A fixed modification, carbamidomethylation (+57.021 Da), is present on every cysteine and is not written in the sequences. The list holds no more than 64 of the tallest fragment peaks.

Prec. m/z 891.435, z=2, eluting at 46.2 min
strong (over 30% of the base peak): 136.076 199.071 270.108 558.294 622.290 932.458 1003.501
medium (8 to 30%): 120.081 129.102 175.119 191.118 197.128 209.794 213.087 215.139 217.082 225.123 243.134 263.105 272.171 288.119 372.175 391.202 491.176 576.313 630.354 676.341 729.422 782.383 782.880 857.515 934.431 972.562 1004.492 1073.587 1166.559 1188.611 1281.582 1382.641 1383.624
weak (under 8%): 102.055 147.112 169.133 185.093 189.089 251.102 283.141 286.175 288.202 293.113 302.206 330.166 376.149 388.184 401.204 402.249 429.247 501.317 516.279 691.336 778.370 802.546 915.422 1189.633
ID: FAPDYDTDKVEVLNR
Match probability: 0.99
Modifications: none | Formula: C79H120N20O27 | Calculated mass: 1780.8632 Da | Matched intensity: 27% | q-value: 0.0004 | Order not fixed by the main ion series: F1-A2, P3-D4, L13-N14
What each peak is: 102.055 immonium E, 120.081 immonium F, 136.076 immonium Y, 175.119 y1+, 191.118 a2+, 376.149 int. PDY, 402.249 y3+, 491.176 int. PDYD, 501.317 y4+, 630.354 y5+, 676.341 y11++, 729.422 y6+, 782.383 y13++, 782.880 y13++ M+1, 857.515 y7+, 972.562 y8+, 1073.587 y9+, 1188.611 y10+, 1281.582 b11+
Further peaks fit a co-eluting peptide: DTALTDYAPQGQYSPR, 2+, precursor 891.92. Ions: 217.082 b2+, 272.171 y2+, 288.119 b3+, 401.204 b4+, 932.458 y8+, 1166.559 y10+

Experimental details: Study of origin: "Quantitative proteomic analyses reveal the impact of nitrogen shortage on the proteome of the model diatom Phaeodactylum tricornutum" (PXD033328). The sample was sourced from Phaeodactylum tricornutum. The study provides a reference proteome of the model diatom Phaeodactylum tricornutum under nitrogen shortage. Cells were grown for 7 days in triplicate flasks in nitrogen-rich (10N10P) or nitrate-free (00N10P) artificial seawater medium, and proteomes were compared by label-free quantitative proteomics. Proteolysis was carried out with trypsin. Setup: Q Exactive HF, HCD.